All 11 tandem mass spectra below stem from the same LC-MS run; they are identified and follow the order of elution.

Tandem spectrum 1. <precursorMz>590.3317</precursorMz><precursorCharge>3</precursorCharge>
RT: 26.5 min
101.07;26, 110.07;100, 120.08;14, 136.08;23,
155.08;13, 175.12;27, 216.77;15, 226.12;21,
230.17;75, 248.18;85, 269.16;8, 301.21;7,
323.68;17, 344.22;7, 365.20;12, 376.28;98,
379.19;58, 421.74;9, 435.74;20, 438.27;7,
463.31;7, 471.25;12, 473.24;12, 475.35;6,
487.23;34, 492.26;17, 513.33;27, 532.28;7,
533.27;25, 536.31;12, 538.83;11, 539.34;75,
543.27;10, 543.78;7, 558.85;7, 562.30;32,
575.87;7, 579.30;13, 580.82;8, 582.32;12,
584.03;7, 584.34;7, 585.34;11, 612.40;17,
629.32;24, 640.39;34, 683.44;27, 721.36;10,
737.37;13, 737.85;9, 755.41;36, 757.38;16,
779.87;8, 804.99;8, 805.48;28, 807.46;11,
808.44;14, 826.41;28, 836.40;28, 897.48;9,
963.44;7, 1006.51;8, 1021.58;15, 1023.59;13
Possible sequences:
- (tmt)-FTNEDHLAVHK(tmt), firm
Chemical formula: C74[13C]8H127N19[15N]2O22
Calculated monoisotopic mass: 1767.9674 Da
Share of listed intensity explained: 32%
Explained peaks:
ion	m/z
Imm-H	110.07
y1	376.28
cleaved tag	230.17
b6++	487.23
b5	836.40
y2	513.33
y4	683.44
y3	612.40
Imm-F	120.08
b8++	579.30
y8-NH3++	580.82

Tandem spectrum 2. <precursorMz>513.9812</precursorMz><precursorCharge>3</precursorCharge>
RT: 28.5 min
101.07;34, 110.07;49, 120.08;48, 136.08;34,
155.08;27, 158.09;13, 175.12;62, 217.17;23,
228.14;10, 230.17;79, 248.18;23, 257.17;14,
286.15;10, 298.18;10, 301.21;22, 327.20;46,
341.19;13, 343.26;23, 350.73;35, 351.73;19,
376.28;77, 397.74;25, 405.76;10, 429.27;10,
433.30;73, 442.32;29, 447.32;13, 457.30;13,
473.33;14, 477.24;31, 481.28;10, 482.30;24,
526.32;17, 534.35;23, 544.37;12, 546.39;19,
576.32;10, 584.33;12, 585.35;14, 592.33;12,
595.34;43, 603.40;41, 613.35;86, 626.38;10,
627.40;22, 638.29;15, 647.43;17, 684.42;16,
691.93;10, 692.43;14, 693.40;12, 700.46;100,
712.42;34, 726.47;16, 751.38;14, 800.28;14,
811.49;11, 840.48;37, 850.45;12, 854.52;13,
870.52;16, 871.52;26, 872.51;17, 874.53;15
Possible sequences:
- (tmt)-APAGSVQPGLGK(tmt), firm
Chemical formula: C63[13C]8H120N16[15N]2O19
Calculated monoisotopic mass: 1538.9186 Da
Share of listed intensity explained: 44%
Explained peaks:
ion	m/z
y5	700.46
b5	613.35
cleaved tag	230.17
y1	376.28
y2	433.30
b5-H2O	595.34
y4	603.40
b7	840.48
y5++	350.73
b6	712.42
Imm-Q	101.07
b1	301.21
y3	546.39
b4	526.32
y6-NH3	811.49
int(GLG)	228.14

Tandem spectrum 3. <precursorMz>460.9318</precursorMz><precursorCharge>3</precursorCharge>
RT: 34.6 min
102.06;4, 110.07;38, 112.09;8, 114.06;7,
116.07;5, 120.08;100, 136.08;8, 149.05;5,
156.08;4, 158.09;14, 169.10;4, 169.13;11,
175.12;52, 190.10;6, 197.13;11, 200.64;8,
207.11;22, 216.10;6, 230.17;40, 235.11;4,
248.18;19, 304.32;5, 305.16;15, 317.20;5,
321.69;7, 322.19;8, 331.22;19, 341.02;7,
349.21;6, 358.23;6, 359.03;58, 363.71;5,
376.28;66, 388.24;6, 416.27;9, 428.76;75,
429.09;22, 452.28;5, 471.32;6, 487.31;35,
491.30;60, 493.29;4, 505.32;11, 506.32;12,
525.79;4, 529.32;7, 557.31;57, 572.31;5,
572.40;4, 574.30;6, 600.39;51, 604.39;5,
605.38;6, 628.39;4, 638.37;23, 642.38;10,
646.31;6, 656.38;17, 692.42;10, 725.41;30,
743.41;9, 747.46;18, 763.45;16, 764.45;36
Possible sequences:
- (tmt)-TPEVSFDK(tmt), firm
Chemical formula: C57[13C]8H103N11[15N]2O19
Calculated monoisotopic mass: 1379.7702 Da
Share of listed intensity explained: 38%
Explained peaks:
ion	m/z
Imm-F	120.08
y1	376.28
y2	491.30
b3	557.31
cleaved tag	230.17
y4	725.41
y3	638.37
b1	331.22
b4	656.38
b5	743.41
a3	529.32
a4	628.39
Imm-E	102.06
y7++	525.79

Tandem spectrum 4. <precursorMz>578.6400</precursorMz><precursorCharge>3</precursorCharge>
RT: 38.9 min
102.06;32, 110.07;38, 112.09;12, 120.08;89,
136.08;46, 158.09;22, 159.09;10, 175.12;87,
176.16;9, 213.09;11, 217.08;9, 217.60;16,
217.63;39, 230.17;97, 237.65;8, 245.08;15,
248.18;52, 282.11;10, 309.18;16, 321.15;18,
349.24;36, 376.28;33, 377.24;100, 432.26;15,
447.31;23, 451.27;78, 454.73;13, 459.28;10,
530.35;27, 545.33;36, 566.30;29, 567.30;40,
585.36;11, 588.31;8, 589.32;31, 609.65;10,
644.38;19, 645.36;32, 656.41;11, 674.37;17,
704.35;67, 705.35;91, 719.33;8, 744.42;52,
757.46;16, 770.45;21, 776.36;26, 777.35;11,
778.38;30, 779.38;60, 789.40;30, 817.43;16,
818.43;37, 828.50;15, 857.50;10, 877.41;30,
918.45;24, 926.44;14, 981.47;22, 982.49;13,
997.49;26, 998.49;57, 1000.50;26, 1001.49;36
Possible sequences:
- (tmt)-QTWVITGGDDSGIR, firm
Chemical formula: C72[13C]4H121N20[15N]O25
Calculated monoisotopic mass: 1732.8947 Da
Share of listed intensity explained: 21%
Explained peaks:
ion	m/z
cleaved tag	230.17
y1	175.12
b4	744.42
b3	645.36
y9	877.41
y8	776.36
y1-NH3	158.09
y4	432.26
Imm-R-NH3	112.09
b2	459.28
b5	857.50
Imm-W	159.09
y7	719.33
Likely also present: (tmt)-FPDDLYR (2+), giving y3 451.27, y4 566.30, b3 589.32, b4 704.35, y6 778.38, b5 817.43

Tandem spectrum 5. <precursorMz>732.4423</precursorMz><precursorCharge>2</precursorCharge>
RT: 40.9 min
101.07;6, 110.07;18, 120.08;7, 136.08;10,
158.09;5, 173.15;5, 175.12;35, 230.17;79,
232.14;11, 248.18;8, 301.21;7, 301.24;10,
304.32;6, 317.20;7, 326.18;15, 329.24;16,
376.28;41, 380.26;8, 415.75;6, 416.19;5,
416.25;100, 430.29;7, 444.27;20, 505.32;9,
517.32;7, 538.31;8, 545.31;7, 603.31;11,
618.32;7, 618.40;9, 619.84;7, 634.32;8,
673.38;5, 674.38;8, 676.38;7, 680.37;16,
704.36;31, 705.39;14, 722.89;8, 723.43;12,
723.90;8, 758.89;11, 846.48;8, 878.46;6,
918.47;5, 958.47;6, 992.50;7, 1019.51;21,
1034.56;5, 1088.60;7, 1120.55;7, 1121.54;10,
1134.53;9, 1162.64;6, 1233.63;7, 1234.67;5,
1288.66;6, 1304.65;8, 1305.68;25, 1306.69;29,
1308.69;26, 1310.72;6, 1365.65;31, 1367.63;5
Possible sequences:
- (tmt)-SLSSEILEK(tmt), good
Chemical formula: C59[13C]8H116N12[15N]2O21
Calculated monoisotopic mass: 1462.8649 Da
Share of listed intensity explained: 21%
Explained peaks:
ion	m/z
cleaved tag	230.17
y1	376.28
p-H2O++	723.43
y3	618.40
y2	505.32
b6	846.48
b8	1088.60
b3	517.32
b1	317.20
b2	430.29

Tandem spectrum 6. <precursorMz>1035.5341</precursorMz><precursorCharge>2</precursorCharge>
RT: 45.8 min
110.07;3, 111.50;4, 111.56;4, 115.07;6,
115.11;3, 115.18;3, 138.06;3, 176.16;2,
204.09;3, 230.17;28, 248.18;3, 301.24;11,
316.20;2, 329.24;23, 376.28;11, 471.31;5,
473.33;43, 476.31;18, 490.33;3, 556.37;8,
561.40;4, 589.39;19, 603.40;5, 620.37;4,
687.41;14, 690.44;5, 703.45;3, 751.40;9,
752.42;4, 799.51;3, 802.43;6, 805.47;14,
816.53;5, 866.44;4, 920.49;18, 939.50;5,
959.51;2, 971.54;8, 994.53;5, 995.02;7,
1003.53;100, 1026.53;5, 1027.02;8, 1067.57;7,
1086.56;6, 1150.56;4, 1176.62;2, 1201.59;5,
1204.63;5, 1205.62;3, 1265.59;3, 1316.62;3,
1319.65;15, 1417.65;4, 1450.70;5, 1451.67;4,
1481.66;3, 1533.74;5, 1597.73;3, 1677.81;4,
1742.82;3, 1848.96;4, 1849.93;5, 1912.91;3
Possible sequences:
- (tmt)-VFITDDFHDMM(ox)PK(tmt), good
Chemical formula: C88[13C]8H146N18[15N]2O26S2
Calculated monoisotopic mass: 2069.0368 Da
Share of listed intensity explained: 79%
Explained peaks:
ion	m/z
p-CH4SO++	1003.53
y2	473.33
cleaved tag	230.17
b1	329.24
b3	589.39
b6	920.49
b2	476.31
b9	1319.65
b5	805.47
y4-CH4SO	687.41
a1	301.24
y1	376.28
y4	751.40
p-NH3++	1027.02
y3-CH4SO	556.37
b7	1067.57
y7-CH4SO	1086.56
y5-CH4SO	802.43
p-H2O++	1026.53
b4	690.44
y8-CH4SO	1201.59
b8	1204.63
b11-CH4SO	1533.74
y6-CH4SO	939.50
b10	1450.70
y7	1150.56
y3	620.37
y5	866.44
a3	561.40
y8	1265.59
Imm-H	110.07
b11	1597.73
y10	1481.66
y9-CH4SO	1316.62
a8	1176.62

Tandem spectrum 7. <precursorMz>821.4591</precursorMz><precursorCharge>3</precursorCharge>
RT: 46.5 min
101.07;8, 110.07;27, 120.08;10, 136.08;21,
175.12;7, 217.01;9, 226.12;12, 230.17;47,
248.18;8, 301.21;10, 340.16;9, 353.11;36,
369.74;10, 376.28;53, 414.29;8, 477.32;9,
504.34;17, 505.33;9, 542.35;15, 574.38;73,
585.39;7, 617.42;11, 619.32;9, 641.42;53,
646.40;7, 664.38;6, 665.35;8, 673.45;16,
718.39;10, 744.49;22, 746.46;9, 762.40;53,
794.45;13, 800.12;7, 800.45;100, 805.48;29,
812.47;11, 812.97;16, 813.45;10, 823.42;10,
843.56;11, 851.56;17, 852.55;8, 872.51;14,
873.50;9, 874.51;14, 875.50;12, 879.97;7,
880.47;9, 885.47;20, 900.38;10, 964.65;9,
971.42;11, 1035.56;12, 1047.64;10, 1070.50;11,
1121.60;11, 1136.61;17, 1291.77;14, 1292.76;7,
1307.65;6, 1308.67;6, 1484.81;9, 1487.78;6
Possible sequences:
- (tmt)-EIIATDYTPQNLQELQK(tmt), firm
Chemical formula: C104[13C]8H182N24[15N]2O35
Calculated monoisotopic mass: 2461.3470 Da
Share of listed intensity explained: 22%
Explained peaks:
ion	m/z
y1	376.28
cleaved tag	230.17
Imm-Y	136.08
y2	504.34
b8	1136.61
b6	872.51
y5	874.51
b7	1035.56
y3	617.42
y4	746.46
Imm-Q	101.07
b3	585.39

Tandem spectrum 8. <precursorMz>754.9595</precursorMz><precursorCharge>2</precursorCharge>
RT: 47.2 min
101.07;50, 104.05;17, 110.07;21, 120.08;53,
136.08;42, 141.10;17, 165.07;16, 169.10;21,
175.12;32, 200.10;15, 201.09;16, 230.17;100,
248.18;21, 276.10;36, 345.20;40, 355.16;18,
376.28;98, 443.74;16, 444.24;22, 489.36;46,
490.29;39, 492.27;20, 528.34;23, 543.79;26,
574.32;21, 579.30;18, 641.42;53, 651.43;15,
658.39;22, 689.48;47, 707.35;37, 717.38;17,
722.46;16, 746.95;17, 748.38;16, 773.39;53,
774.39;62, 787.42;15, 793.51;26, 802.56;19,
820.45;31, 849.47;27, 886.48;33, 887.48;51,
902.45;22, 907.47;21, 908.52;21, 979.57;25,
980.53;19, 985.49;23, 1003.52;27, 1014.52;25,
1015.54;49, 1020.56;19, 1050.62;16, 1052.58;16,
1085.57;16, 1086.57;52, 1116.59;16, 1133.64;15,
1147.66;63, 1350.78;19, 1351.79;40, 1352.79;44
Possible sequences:
- (tmt)-DFSQISILK(tmt), firm
Chemical formula: C64[13C]8H119N13[15N]2O19
Calculated monoisotopic mass: 1507.9016 Da
Share of listed intensity explained: 32%
Explained peaks:
ion	m/z
cleaved tag	230.17
y1	376.28
Imm-F	120.08
Imm-Q	101.07
y4	689.48
y2	489.36
b1	345.20
b4	707.35
b5	820.45
b6	907.47
b2	492.27
y5	802.56
b7	1020.56
b3	579.30
b8	1133.64

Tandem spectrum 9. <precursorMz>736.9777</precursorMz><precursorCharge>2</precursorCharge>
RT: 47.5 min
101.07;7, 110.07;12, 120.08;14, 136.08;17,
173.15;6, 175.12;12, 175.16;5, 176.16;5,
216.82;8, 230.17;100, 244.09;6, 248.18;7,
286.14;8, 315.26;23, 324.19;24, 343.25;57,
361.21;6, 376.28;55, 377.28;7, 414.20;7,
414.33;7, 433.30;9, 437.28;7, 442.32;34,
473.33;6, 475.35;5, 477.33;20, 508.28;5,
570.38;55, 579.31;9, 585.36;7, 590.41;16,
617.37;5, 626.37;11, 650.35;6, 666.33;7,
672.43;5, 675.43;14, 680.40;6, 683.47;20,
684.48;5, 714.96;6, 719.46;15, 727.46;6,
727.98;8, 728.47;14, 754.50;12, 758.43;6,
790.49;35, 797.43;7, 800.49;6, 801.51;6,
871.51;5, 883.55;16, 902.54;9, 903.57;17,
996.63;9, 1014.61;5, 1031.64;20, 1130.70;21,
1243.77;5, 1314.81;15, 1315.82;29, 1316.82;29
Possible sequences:
- (tmt)-LVQIAELTK(tmt), firm
Chemical formula: C62[13C]8H123N13[15N]2O18
Calculated monoisotopic mass: 1471.9380 Da
Share of listed intensity explained: 57%
Explained peaks:
ion	m/z
cleaved tag	230.17
b1	343.25
y1	376.28
b3	570.38
y5	790.49
b2	442.32
a1	315.26
y8	1130.70
y2	477.33
y7	1031.64
b4	683.47
y6	903.57
y3	590.41
b6	883.55
p-NH3++	728.47
b5	754.50
b7	996.63
Imm-Q	101.07
a2	414.33
y7-NH3	1014.61

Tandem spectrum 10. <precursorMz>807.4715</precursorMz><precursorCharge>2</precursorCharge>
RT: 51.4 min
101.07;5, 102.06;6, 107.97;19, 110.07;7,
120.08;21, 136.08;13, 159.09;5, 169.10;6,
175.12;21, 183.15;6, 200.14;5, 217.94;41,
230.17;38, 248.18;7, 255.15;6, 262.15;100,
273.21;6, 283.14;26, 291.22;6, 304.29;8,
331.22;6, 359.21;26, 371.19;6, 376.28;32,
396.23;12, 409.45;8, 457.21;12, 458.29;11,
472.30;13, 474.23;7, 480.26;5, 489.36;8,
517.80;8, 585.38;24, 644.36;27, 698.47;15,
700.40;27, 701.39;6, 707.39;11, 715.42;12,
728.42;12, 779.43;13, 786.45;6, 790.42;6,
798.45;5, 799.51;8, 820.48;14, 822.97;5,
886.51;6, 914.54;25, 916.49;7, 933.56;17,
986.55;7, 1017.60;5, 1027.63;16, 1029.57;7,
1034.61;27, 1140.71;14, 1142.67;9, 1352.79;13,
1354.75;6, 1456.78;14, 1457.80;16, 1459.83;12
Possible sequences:
- (tmt)-ELLITDLLPDSR, firm
Chemical formula: C69[13C]4H125N16[15N]O23
Calculated monoisotopic mass: 1612.9239 Da
Share of listed intensity explained: 43%
Explained peaks:
ion	m/z
y2	262.15
cleaved tag	230.17
y6	700.40
b1	359.21
b6	914.54
b3	585.38
y1	175.12
b7	1027.63
b4	698.47
b8	1140.71
b10	1352.79
b2	472.30
y4-NH3	457.21
b5	799.51
y9	1029.57
y8	916.49
y4	474.23
a1	331.22
Imm-E	102.06
p-H2O++	798.45

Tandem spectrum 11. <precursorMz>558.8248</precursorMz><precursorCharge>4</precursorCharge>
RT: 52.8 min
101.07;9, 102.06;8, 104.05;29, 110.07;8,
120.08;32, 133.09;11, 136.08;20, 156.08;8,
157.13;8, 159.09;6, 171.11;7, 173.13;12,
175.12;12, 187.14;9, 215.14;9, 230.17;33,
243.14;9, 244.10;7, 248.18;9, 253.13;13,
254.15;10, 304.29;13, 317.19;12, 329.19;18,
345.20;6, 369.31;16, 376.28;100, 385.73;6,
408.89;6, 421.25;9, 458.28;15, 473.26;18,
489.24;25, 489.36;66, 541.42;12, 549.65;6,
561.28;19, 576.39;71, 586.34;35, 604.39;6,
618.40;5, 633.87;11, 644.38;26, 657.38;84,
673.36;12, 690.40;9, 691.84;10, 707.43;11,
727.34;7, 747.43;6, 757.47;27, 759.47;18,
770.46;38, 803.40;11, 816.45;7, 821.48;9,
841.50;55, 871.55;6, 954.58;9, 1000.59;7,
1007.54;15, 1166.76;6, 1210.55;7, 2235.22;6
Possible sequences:
- (tmt)-DQLALAIGTLGENMSLK(tmt), firm
Chemical formula: C92[13C]8H172N22[15N]2O30S
Calculated monoisotopic mass: 2231.2601 Da
Share of listed intensity explained: 56%
Explained peaks:
ion	m/z
y1	376.28
b4	657.38
y3	576.39
y2	489.36
b6	841.50
b5	770.46
b3	586.34
cleaved tag	230.17
Imm-M	104.05
b2	473.26
y7	1007.54
y4	707.43
Imm-Q	101.07
int(TL)	215.14
b7	954.58
y4-NH3	690.40
y5	821.48
int(TL-CO)	187.14
Imm-E	102.06
int(EN)	244.10
int(IG)	171.11

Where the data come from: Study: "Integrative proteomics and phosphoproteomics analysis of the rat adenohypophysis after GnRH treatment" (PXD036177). This sample is of Rattus norvegicus origin. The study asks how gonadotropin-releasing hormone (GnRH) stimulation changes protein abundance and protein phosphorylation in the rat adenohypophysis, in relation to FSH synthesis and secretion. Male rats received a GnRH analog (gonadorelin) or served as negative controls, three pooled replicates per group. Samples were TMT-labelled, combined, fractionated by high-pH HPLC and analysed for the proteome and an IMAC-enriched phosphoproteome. Experimental condition: material: adenohypophysis; multiplexed conditions: negative control and GnRH (gonadorelin) treated. Proteins were digested with trypsin. MS2 spectra: HCD, acquired on Q Exactive HF.